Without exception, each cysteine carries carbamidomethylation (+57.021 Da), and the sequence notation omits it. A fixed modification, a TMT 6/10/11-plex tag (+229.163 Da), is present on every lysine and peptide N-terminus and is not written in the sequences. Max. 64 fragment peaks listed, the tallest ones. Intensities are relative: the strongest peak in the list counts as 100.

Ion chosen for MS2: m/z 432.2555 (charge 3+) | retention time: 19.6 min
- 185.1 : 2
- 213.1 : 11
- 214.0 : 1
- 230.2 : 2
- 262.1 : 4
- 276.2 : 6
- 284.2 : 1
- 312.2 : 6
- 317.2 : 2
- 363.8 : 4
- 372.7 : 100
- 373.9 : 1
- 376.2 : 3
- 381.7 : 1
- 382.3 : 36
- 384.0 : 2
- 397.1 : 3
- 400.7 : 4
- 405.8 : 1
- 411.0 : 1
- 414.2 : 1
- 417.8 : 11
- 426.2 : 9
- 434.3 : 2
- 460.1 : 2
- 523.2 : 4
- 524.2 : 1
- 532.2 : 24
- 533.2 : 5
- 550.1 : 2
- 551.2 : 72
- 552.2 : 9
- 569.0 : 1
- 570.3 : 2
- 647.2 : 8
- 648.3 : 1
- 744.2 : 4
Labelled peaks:
  376.2 y1 +K
  532.2 y3 +VG
  647.2 y4 +D
  744.2 y5 +P
  372.7 y5++
  317.2 b1 +S
  551.2 b3 +PH
  276.2 b3++
  382.3 b5++ +PD
  363.8 y5-H2O++
  523.2 a3
  426.2 prec-H2O+++
  552.2 b3 M+1
Sequence: SPHPDVGK
Est. probability: 99%
Formula: C52[13C]8H97N13[15N]2O16 | Precursor error: -0.0 ppm | Matched intensity: 80% | Bond coverage: 5 of 7 | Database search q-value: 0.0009 | Protein match: Rap1 GTPase-activating protein 1 (Rap1gap, A2ALS5) | Residues: 631-638 | Species: Mus musculus | Neutral mass: 1293.745 Da

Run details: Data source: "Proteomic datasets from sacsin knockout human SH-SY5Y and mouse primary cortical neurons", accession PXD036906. Species sampled: Mus musculus. The digest was prepared with trypsin. The data were collected using CID fragmentation. Fragment m/z values are accurate only to about 0.5.